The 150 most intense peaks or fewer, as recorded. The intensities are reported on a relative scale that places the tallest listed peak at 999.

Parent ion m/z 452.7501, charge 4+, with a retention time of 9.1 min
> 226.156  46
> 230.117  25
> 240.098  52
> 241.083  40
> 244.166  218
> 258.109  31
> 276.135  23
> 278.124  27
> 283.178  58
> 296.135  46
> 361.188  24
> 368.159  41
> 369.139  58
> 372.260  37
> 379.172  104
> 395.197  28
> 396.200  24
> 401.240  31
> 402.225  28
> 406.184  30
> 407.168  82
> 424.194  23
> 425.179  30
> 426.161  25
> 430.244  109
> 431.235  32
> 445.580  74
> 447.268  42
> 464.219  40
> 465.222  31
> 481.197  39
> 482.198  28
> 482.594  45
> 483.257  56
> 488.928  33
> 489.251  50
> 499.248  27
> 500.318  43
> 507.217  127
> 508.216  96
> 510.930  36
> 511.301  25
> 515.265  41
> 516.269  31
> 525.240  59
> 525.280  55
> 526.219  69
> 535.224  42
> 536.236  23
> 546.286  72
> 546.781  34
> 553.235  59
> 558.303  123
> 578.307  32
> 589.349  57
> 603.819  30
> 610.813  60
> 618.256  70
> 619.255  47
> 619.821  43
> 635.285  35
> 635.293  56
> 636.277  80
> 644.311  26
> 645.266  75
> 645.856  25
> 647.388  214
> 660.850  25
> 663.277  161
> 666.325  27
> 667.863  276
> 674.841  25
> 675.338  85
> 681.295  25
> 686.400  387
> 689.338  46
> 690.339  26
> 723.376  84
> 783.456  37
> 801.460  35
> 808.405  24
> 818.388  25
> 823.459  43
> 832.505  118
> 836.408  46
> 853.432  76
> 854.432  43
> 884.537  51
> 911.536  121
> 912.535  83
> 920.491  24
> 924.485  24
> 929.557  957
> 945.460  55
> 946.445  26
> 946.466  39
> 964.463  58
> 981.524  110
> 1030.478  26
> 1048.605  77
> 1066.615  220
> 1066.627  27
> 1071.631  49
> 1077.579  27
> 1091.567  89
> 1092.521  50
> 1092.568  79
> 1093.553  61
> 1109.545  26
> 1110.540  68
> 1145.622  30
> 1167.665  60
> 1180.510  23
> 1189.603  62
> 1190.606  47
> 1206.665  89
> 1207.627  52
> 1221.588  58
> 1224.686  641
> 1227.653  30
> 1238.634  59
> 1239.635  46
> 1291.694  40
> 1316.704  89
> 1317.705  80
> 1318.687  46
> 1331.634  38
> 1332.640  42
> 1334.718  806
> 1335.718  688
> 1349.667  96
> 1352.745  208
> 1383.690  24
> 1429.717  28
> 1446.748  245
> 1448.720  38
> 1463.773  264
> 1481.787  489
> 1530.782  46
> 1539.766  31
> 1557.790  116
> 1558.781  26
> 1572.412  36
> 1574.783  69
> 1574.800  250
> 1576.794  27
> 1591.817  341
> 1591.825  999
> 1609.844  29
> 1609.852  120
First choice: VVQEQGTHPK[Carbamidomethyl]FQKPK (90%)
Modifications: carbamidomethylation on K10 | Monoisotopic mass: 1806.9741 Da | Bonds covered: 12 of 14 | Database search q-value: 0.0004 | Organism: Mus musculus | Observed mass: 1806.971 Da | Stretches of unproven order: P14-K15
Ions assigned: y13-H2O 1591.825, y7 929.557, y10 1224.686, y12 1481.787, int. PK[Carbamidomethyl]FQK 686.400, y12-H2O 1463.773, y8 1066.615, y2 244.166, y5 647.388, y11 1352.745, int. PK[Carbamidomethyl]FQ 558.303, y13 1609.852, y6 832.505, int. PK[Carbamidomethyl]F 430.244, y10-H2O 1206.665, y9 1167.665, int. PK[Carbamidomethyl] 283.178, int. K[Carbamidomethyl]FQK 589.349, int. QE-H2O 240.098, y2-H2O 226.156, int. GTH 296.135, y4 500.318, int. PK[Carbamidomethyl]FQKP 783.456, y3 372.260, int. QE 258.109, int. GTH-H2O 278.124, int. QGTH 424.194, int. FQ 276.135

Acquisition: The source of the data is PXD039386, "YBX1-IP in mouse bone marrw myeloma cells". Sample origin: Mus musculus. Sample details: material: bone marrow myeloma cells; treatment: immunoprecipitation with anti-YBX1 antibody; extract: YBX1 immunoprecipitate, in-gel trypsin digest. The digestion used trypsin. MS/MS on Q Exactive HF, fragmentation by CID.